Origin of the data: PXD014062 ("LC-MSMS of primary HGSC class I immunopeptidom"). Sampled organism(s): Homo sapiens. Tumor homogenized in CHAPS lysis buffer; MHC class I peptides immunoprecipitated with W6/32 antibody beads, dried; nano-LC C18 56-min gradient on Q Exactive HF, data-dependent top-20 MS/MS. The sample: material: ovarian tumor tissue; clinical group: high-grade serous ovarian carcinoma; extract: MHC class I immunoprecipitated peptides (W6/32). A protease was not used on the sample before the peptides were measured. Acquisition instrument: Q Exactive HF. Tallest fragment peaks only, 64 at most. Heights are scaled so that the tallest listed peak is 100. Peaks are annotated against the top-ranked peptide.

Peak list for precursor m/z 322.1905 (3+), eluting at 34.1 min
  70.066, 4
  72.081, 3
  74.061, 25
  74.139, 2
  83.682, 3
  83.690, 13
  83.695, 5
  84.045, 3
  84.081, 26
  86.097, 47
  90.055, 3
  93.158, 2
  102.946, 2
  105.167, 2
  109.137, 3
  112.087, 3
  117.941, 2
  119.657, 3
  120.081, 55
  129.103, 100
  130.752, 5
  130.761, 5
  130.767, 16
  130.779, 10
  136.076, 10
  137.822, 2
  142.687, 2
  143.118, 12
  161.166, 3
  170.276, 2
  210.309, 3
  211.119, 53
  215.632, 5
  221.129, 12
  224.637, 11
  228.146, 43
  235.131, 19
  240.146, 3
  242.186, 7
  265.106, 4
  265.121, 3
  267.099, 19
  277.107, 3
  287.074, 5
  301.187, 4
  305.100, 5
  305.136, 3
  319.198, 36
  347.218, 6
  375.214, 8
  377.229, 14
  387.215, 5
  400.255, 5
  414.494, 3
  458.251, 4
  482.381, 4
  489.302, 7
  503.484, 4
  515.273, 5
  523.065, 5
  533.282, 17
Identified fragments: y1 +A at 90.055; y3 +KT at 319.198; y5 +GI at 489.302; b2 +AR at 228.146; b3 +F at 375.214; b5 +TG at 533.282; y3-H2O at 301.187; b2-NH3 at 211.119; b4-H2O at 458.251; b5-H2O at 515.273; a3 at 347.218; int(IK) at 242.186; int(TGIK) at 400.255; T immonium at 74.061; K-NH3 immonium at 84.081; L/I immonium at 86.097; R-NH3 immonium at 112.087; F immonium at 120.081
Proposed peptide: ARFTGIKTA (very strong, 99%)
Modified residues: none; Formula: C43H73N13O12; Mass error: -0.5 ppm; Cleavages seen: 6 of 8; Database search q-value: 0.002; Source protein: ATP-dependent RNA helicase DDX24 (DDX24, Q9GZR7); Observed mass: 963.550 Da